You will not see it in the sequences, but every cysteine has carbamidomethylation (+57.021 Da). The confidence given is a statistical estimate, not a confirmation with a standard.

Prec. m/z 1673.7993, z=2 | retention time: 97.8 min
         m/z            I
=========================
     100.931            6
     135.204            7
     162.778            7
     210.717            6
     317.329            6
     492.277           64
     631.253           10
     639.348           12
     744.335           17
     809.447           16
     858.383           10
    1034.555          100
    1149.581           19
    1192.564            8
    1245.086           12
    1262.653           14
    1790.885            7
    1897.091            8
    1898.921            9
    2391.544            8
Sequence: GSDLEELNPYFETGSM(ox)QAVLDPQGLFPFTK - strong, 90%
Modifications: oxidation on M16
Formula: C151H224N34O50S
Calculated mass: 3345.5751 Da
Share of listed intensity explained: 79%
Bond coverage: 9 of 29
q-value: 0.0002
Source protein: Enoyl reductase (ER) domain-containing protein (AXG93_4620s1650, A0A176VX20)
Order not shown by the fragments: G1-E6, P9-V19, P22-Q23, G24-L25, P27-K30
Interpreted peaks:
| m/z | ion |
|---|---|
| 492.277 | y4 |
| 631.253 | b6 |
| 639.348 | y5 |
| 744.335 | b7 |
| 809.447 | y7 |
| 858.383 | b8 |
| 1034.555 | y9 |
| 1149.581 | y10 |
| 1245.086 | y22 2+ |
| 1262.653 | y11 |

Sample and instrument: Organism(s): Marchantia polymorpha. The sample: run type: fraction series; material: thallus with rhizoids; pooled conditions: Tak-1, Tak-2, Mpfer-1, Mpmri-1; extract: strong cation exchange fractionation; fraction: SCX fraction 7. The digest was prepared with trypsin. Peptides were fragmented with HCD and the spectra were recorded on Q Exactive Plus.